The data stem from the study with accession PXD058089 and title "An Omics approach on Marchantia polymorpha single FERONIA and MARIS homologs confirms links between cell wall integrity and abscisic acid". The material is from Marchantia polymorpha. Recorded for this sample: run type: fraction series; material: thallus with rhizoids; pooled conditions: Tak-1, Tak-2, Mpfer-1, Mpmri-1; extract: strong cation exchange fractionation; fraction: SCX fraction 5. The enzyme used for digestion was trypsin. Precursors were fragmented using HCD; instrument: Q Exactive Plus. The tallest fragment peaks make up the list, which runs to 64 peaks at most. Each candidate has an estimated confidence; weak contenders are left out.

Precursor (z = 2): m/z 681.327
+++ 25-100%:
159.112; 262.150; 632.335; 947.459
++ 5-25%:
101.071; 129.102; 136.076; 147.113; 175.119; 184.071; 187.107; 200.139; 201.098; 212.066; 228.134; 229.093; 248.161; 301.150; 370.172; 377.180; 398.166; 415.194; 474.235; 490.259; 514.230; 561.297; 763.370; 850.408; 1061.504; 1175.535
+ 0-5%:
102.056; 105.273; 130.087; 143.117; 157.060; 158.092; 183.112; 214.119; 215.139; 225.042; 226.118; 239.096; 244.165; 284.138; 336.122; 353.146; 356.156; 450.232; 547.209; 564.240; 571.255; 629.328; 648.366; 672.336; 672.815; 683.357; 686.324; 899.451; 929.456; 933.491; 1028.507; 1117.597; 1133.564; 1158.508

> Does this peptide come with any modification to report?
Negative.

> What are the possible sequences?
SVNNPSMAALDSR [99%]

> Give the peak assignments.
947.459: y9 | 262.150: y2 | 632.335: y6 | 159.112: a2 | 229.093: int. NN | 187.107: b2 | 561.297: y5 | 474.235: y9++ | 850.408: y8 | 1061.504: y10 | 301.150: b3 | 763.370: y7 | 377.180: y3 | 201.098: int. NN-CO | 1175.535: y11 | 490.259: y4 | 415.194: b4 | 175.119: y1 | 398.166: b4-NH3 | 929.456: y9-H2O | 158.092: y1-NH3 | 672.815: precursor-NH3++ | 1158.508: y11-NH3 | 214.119: int. VN